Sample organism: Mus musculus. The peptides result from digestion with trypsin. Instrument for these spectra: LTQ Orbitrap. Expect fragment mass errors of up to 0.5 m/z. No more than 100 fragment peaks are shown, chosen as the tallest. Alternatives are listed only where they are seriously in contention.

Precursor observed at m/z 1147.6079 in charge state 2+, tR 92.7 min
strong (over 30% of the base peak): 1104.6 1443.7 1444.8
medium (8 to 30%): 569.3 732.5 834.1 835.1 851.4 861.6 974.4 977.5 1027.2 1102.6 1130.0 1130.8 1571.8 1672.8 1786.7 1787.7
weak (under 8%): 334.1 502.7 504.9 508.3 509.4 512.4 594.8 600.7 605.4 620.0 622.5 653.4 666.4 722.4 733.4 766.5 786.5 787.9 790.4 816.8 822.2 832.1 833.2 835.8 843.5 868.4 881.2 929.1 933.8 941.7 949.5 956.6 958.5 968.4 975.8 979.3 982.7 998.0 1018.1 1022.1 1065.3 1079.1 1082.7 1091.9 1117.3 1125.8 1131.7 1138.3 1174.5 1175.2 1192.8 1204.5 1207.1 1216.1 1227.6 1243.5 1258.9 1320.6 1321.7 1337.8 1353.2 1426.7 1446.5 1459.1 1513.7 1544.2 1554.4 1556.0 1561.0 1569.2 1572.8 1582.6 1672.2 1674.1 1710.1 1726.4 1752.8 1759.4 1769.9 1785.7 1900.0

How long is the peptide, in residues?
20 residues long.

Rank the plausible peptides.
1) IPALLNTQPMLQLEYTATDR(+6) | 0.99

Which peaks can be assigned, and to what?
[(1443.7, "y12"), (1444.8, "y12 isotope"), (1786.7, "y15"), (1102.6, "y9"), (1787.7, "y15 isotope"), (1571.8, "y13"), (851.4, "b8"), (569.3, "y5"), (732.5, "y6"), (1672.8, "y14"), (974.4, "y8"), (861.6, "y7"), (1769.9, "y15-NH3"), (1192.8, "b11"), (605.4, "b6-NH3"), (733.4, "y6 isotope"), (1900.0, "y16"), (1572.8, "y13 isotope"), (622.5, "b6"), (1320.6, "b12"), (1426.7, "y12-NH3"), (508.3, "b5")]

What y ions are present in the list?
y5, y6, y7, y8, y9, y12, y13, y14, y15 and y16.